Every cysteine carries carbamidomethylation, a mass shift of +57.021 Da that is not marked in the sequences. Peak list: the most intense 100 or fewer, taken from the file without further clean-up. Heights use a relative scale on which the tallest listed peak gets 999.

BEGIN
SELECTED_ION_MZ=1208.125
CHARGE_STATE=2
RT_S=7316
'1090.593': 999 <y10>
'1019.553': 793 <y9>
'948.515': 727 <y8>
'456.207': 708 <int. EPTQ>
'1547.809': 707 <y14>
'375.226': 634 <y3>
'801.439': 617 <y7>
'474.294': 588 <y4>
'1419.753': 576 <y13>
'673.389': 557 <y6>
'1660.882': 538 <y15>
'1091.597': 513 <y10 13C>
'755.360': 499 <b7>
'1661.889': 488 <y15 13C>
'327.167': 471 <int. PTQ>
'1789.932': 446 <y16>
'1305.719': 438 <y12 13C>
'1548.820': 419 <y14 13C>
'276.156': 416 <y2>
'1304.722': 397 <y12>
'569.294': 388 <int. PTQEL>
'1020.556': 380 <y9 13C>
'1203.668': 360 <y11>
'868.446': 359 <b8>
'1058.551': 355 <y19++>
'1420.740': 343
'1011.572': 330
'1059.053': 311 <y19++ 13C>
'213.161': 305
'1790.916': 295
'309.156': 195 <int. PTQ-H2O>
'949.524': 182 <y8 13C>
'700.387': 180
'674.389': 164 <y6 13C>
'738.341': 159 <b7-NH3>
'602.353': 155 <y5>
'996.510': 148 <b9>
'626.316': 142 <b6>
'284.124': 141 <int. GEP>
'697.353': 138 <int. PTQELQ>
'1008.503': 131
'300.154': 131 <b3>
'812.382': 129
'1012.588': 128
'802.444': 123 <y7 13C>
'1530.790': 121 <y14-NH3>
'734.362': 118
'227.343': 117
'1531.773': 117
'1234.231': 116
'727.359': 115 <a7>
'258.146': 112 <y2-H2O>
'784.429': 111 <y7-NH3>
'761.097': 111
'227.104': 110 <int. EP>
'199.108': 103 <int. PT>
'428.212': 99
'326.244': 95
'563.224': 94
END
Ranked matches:
#1 IGEPTQELQDTLAAFQAQVVEK (99%)
Mods: none | Monoisotopic mass: 2414.2329 Da | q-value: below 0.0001 | Source protein: TRAP dicarboxylate transporter-DctP subunit (Pden_3540, A1B7W6) | Organism: Paracoccus denitrificans | Observed mass: 2414.235 Da | Order not fixed by the main ion series: I1-E3, P4-Q6, E21-K22

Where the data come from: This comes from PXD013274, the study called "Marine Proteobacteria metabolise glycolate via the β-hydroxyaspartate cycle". Species of origin: Paracoccus denitrificans PD1222. Mid-exponential cells in minimal medium with succinate or glycolate; SDS lysis with heat and sonication, TCEP reduction, iodoacetamide alkylation, SP3 cleanup, trypsin digestion, C18 desalting; LC-MS/MS on Q Exactive. Experimental condition: strain: PD1222; material: cells; time: mid-exponential phase; extract: SDS lysate, tryptic peptides (SP3). The sample was digested using trypsin. These spectra were measured on Q Exactive.